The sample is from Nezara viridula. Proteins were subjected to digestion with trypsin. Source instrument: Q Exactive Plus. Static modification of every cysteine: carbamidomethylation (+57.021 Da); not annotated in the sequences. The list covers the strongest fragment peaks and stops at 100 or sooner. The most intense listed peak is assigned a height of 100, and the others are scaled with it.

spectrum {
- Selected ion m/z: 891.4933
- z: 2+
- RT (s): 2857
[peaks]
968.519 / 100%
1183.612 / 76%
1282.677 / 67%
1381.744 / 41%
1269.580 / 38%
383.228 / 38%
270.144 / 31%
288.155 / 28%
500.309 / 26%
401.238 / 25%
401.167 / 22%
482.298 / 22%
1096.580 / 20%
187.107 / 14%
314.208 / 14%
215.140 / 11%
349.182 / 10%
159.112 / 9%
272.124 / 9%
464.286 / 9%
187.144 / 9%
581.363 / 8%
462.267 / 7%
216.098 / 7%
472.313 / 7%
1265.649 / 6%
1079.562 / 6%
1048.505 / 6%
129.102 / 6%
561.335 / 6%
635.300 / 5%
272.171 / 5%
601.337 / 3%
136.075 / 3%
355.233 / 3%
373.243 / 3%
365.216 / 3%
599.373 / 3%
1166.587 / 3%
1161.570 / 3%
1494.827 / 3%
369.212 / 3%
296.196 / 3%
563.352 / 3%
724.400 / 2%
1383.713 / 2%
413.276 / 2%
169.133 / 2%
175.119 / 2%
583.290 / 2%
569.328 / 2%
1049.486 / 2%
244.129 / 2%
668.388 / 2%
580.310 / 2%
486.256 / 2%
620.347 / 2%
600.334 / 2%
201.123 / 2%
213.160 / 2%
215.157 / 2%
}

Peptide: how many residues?
A total of 16 residues.

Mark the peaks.
175.119 (y1+ +R) | 349.182 (y3+ +SS) | 462.267 (y4+ +I) | 561.335 (y5+ +V) | 724.400 (y6+ +Y) | 968.519 (y8+ +PF) | 1096.580 (y9+ +Q) | 1183.612 (y10+ +S) | 1282.677 (y11+ +V) | 1381.744 (y12+ +V) | 1494.827 (y13+ +I) | 187.107 (b2+ +SV) | 288.155 (b3+ +T) | 401.238 (b4+ +I) | 500.309 (b5+ +V) | 599.373 (b6+ +V) | 1079.562 (y9-NH3+) | 1166.587 (y10-NH3+) | 1265.649 (y11-NH3+) | 270.144 (b3-H2O+) | 383.228 (b4-H2O+) | 482.298 (b5-H2O+) | 581.363 (b6-H2O+) | 668.388 (b7-H2O+) | 159.112 (a2+) | 373.243 (a4+) | 472.313 (a5+) | 187.144 (TI-CO internal) | 201.123 (VT internal) | 213.160 (IV internal) | 215.140 (TI internal) | 216.098 (SQ internal) | 296.196 (VTI-H2O internal) | 314.208 (VTI internal) | 413.276 (VTIV internal) | 620.347 (PFYVI internal) | 136.075 (imm(Y))

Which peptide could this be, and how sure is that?
1. SVTIVVSQPFYVISSR 0.99